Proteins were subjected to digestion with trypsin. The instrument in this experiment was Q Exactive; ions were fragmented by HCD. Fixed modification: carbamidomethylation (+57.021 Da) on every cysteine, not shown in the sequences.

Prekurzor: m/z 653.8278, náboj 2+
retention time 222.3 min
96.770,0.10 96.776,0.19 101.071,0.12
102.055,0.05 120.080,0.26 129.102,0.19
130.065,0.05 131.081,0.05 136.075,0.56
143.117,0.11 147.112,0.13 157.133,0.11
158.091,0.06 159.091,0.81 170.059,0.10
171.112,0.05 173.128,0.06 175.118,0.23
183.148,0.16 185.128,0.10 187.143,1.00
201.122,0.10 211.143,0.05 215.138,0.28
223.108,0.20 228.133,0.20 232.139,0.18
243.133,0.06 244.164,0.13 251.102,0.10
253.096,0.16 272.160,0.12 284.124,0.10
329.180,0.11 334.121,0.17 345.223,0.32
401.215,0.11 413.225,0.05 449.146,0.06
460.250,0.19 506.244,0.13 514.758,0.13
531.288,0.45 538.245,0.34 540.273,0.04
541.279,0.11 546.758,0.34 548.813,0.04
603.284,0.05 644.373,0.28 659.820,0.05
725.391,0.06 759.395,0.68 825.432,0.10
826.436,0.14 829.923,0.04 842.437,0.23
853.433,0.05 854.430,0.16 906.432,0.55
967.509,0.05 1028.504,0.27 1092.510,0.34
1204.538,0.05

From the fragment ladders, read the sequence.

Neutral mass 1305.641 Da (precursor m/z 653.8278, 2+).

y-ion series, C-terminus onward, starting at 19.018 (water plus a proton):
y1 175.118: +156.100 = R
y2 232.139: +57.021 = G
y3 345.223: +113.084 = L/I
y4 460.250: +115.027 = D
y5 531.288: +71.038 = A
y6 644.373: +113.085 = L/I
y7 759.395: +115.022 = D
y8 906.432: +147.037 = M(+15.99)
y9 1092.510: +186.078 = W
Gap from the last y ion to MH+: 214.14 = tentatively L/I + T, order unknown

b series, read from the N-terminus, beginning at a proton (1.007):
b2 215.138: +214.131 = tentatively L/I + T, order unknown
b3 401.215: +186.077 = W

Putting the steps together: (214.131 Da)WM[+15.9949]DLADLGR. This is not a full sequence. Any L could be I.

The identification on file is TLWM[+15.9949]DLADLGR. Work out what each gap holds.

214.131: TL, 214.132 by calculation
Its calculated mass is 1305.639 Da, and the precursor gives 1305.641.

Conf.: 0.99
Annotated peaks:
143.12	internal-LG-CO
157.13	internal-LA-CO
158.09	y1-NH3
159.09	immonium W
171.11	internal-LG
175.12	y1
185.13	internal-LA
187.14	a2
215.14	b2
232.14	y2
334.12	internal-WM[+15.9949]
345.22	y3
401.22	b3
449.15	internal-WM[+15.9949]D
460.25	y4
514.76	y9-CH4SO++
531.29	y5
538.25	y9-NH3++
546.76	y9++
644.37	y6
759.40	y7
842.44	y8-CH4SO
906.43	y8
1092.51	y9